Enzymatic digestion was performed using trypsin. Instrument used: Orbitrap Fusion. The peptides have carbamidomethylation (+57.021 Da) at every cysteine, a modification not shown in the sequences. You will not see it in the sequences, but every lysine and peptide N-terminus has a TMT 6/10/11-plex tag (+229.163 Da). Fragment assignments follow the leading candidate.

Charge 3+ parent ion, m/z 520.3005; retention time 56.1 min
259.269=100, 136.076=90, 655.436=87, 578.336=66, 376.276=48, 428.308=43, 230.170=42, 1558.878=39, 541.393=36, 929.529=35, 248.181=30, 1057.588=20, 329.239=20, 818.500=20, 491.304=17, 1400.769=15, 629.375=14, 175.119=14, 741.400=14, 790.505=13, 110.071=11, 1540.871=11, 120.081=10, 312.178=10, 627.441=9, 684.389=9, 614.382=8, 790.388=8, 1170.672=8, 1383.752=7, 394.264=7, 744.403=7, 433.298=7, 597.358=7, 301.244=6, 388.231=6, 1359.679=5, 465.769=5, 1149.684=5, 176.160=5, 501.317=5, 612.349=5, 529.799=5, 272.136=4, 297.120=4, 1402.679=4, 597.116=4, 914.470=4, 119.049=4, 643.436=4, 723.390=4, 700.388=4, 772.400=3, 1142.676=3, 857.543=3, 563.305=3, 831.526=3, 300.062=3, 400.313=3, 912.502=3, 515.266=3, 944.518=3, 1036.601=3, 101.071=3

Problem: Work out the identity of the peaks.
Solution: y1 +K 376.276, y2 +N(+0.98) 491.304, y3 +S 578.336, y4 +Y 741.400, b1 +V 329.239, b2 +V 428.308, b3 +I 541.393, b4 +N 655.436, b5 +Y 818.500, y4-H2O 723.390, a1 301.244, a2 400.313, a4 627.441, a5 790.505, imm. Y 136.076, intact tag 230.170

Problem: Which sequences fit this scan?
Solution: VVINYYSN(+0.98)K - firm, 99%